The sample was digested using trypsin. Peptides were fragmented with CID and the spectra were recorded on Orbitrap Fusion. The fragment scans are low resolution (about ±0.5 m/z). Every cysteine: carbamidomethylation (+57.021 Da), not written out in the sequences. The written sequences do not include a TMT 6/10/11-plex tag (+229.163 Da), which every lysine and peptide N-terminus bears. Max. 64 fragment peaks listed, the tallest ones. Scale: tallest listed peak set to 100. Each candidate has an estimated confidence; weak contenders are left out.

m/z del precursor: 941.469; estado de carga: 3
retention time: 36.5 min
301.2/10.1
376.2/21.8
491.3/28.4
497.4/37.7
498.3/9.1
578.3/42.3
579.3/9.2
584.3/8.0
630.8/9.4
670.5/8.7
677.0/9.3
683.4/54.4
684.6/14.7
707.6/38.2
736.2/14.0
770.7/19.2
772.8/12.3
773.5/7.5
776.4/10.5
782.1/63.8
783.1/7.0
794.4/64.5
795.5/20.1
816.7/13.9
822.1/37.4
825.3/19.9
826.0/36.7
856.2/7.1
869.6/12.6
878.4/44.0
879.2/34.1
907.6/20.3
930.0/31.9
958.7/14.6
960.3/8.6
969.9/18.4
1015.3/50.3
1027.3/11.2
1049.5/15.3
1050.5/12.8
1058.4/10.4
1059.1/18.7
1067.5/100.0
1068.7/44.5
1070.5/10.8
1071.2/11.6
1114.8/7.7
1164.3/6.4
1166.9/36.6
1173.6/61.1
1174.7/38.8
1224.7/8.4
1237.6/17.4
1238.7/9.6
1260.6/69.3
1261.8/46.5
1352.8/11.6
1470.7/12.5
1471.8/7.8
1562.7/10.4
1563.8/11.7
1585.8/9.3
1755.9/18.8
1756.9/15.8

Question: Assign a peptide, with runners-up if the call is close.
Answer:
* APVSVSCGGESPLDGICLSESDK	confident

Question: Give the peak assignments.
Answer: 301.2 [b1], 376.2 [y1], 491.3 [y2], 497.4 [b3], 498.3 [b3 M+1], 578.3 [y3], 579.3 [y3 M+1], 584.3 [b4], 630.8 [b11 2+], 670.5 [b12-H2O 2+], 677.0 [y10 2+], 683.4 [b5], 684.6 [b5 M+1], 736.2 [b13 2+], 776.4 [y5-H2O], 782.1 [y12 2+], 794.4 [y5], 795.5 [y5 M+1], 822.1 [b15 2+], 825.3 [y13 2+], 869.6 [b16-H2O 2+], 878.4 [b16 2+], 907.6 [y6], 958.7 [b17 2+], 1015.3 [b18 2+], 1027.3 [y17 2+], 1049.5 [y7-H2O or b19-H2O 2+], 1058.4 [b19 2+], 1067.5 [y7], 1068.7 [y7 M+1], 1070.5 [y18 2+], 1166.9 [b21 2+], 1173.6 [b10], 1174.7 [b10 M+1], 1237.6 [y9], 1238.7 [y9 M+1], 1260.6 [b11], 1352.8 [y10], 1470.7 [b13], 1471.8 [b13 M+1], 1562.7 [y12], 1563.8 [y12 M+1], 1585.8 [b14], 1755.9 [b16], 1756.9 [b16 M+1]

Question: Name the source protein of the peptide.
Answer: Transforming acidic coiled-coil-containing protein 1 (TACC1, O75410), residues 581 to 603.

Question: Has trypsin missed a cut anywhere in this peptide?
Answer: No missed sites.

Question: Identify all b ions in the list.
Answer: b1, b3, b4, b5, b10, b11, b13, b14, b15, b16, b17, b18, b19 and b21.